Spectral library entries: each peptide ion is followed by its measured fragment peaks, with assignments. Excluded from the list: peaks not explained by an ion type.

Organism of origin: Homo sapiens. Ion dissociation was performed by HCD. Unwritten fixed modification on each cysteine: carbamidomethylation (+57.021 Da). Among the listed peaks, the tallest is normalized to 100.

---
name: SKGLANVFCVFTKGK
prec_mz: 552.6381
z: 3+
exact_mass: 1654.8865
peak_mz: [120.080, 129.102, 133.042, 147.111, 186.123, 204.133, 216.134, 285.157, 332.227, 433.277, 554.290, 571.320, 580.342, 670.384, 679.411, 839.441, 986.506]
height: [100, 50, 10, 3, 3, 7, 4, 3, 7, 3, 3, 4, 11, 12, 12, 12, 8]
annotation: ["Imm-F", "y1-18", "Imm-C(cam)", "y1", "y2-18", "y2", "b2", "int(ANV)", "y3", "y4", "b6-17", "b6", "y5", "b7", "y6", "y7", "y8"]
Confidence in the match: 0.99

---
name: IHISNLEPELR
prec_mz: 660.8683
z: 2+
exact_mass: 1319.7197
peak_mz: [110.072, 175.119, 199.108, 215.140, 223.156, 227.103, 243.135, 251.151, 288.203, 340.187, 364.235, 497.273, 514.300, 595.819, 604.326, 643.339, 652.353, 756.426, 852.464, 870.468, 957.502, 1052.576, 1070.587]
height: [25, 13, 7, 11, 25, 12, 8, 100, 19, 3, 30, 5, 33, 6, 39, 12, 3, 9, 6, 9, 77, 3, 89]
annotation: ["Imm-H", "y1", "int(EP-28)", "int(LE-28)", "a2", "int(EP)", "int(LE)", "b2", "y2", "int(LEP)", "b3", "y4-17", "y4", "y10-17^2+", "y10^2+", "y5", "parent-17^2+", "y6", "y7-18", "y7", "y8", "y9-18", "y9"]
Confidence in the match: 0.99

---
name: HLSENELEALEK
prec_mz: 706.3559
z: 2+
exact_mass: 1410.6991
peak_mz: [102.055, 110.072, 129.102, 130.087, 147.113, 223.155, 243.133, 251.150, 258.144, 276.155, 314.170, 338.180, 389.240, 412.202, 460.167, 460.276, 476.722, 512.239, 572.778, 581.269, 589.319, 697.352, 702.401, 710.308, 823.393, 934.425, 945.488, 952.438, 1005.452, 1006.464, 1023.476, 1074.525, 1136.563, 1161.563, 1274.648]
height: [9, 79, 17, 10, 23, 84, 4, 100, 16, 18, 3, 5, 11, 8, 4, 20, 10, 4, 3, 3, 9, 19, 6, 12, 11, 3, 7, 14, 3, 3, 23, 6, 12, 76, 21]
annotation: ["Imm-E", "Imm-H", "y1-18", "y1-17", "y1", "a2", "int(EL)", "b2", "y2-18", "y2", "int(LEA)", "b3", "y3", "b7^2+", "int(SENE)", "y4", "b8^2+", "b9^2+", "y10-17^2+", "b5", "y5", "parent-18^2+", "y6", "b6", "b7", "b8-18", "y8", "b8", "b9-18", "b9-18 13C", "b9", "y9", "b10", "y10", "y11"]
Confidence in the match: 0.99